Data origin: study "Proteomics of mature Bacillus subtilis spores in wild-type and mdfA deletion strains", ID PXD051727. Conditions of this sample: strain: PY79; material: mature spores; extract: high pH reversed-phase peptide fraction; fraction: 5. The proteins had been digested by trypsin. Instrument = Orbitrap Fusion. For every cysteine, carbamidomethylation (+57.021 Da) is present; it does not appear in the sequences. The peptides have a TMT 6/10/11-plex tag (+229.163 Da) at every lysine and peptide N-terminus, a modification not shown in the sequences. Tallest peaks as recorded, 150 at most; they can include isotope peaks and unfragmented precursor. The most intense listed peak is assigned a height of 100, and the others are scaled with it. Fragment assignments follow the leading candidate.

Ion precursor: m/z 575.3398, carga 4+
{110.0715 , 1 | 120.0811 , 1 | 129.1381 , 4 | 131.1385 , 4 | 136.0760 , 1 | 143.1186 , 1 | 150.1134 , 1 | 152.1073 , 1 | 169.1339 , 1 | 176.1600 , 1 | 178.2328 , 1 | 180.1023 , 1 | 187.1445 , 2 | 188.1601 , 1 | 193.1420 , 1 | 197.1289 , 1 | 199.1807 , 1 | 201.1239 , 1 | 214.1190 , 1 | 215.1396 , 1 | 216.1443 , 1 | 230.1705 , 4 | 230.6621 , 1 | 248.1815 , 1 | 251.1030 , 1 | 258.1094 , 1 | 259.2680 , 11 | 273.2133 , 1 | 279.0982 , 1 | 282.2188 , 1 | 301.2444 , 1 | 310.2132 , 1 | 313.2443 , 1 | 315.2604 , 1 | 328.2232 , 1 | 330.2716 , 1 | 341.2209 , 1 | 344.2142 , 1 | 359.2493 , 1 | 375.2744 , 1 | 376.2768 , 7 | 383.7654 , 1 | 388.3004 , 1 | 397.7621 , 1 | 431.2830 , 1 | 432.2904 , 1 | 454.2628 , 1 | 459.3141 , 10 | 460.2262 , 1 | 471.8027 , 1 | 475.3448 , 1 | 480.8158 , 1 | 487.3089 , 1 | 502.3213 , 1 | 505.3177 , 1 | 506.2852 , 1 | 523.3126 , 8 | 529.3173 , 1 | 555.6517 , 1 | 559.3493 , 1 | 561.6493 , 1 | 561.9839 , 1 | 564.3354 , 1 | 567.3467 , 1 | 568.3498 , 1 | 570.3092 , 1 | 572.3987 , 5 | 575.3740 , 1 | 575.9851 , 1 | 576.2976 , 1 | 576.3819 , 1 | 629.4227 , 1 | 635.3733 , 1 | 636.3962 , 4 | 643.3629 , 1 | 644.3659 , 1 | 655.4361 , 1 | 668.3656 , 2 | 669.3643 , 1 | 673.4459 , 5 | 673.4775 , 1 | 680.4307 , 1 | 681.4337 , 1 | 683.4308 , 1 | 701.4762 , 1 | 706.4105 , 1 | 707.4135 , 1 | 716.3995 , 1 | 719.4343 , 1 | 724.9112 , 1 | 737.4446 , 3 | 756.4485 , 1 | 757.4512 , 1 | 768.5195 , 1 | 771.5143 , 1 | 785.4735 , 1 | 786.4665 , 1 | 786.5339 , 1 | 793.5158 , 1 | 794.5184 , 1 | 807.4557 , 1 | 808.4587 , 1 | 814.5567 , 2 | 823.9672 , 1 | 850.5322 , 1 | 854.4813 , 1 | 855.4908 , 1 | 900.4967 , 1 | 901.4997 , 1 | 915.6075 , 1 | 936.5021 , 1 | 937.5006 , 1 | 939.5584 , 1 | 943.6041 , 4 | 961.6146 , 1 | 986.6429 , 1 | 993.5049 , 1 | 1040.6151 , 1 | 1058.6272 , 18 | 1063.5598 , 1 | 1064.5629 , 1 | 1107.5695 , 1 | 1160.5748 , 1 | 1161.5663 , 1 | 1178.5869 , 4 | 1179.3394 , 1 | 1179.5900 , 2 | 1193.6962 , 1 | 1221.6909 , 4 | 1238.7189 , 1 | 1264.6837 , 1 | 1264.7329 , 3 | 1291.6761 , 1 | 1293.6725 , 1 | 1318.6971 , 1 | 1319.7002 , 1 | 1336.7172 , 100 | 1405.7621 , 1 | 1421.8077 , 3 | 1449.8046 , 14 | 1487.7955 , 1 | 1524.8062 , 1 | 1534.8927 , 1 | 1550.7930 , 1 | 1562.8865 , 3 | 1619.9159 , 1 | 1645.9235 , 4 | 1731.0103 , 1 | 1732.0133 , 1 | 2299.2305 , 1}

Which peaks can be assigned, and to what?
mz,ion
376.2768,y1 +K
523.3126,y2 +M(+15.99)
636.3962,y3 +L
737.4446,y4 +T
850.5322,y5 +L
344.2142,b1 +N
701.4762,b2 +K
814.5567,b3 +L
943.6041,b4 +E
668.3656,b7²⁺ +NYD
724.9112,b8²⁺ +I
359.2493,y1-NH3
459.3141,y2-CH4SO
506.2852,y2-NH3
572.3987,y3-CH4SO
673.4459,y4-CH4SO
719.4343,y4-H2O
786.5339,y5-CH4SO
1040.6151,b5-NH3
1318.6971,b7-NH3
716.3995,b8-NH3²⁺
1645.9235,b10-NH3
673.4775,a2
915.6075,a4
136.0760,Y immonium
230.1705,intact tag
129.1381,reporter ion
131.1385,reporter ion
1319.7002,b7-NH3+i

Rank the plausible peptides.
1. NKLENYDILTLM(+15.99)K 0.99

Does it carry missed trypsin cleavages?
Missed cleavage count: 1; located after K2.

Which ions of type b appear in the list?
b1, b2, b3, b4, b7 and b8.

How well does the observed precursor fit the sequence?
theoretical_mz=575.3391; error=+1.2 ppm.

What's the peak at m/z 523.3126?
You are looking at y2 at m/z 523.3126, which corresponds to the last 2 residues (MK), charge 1+.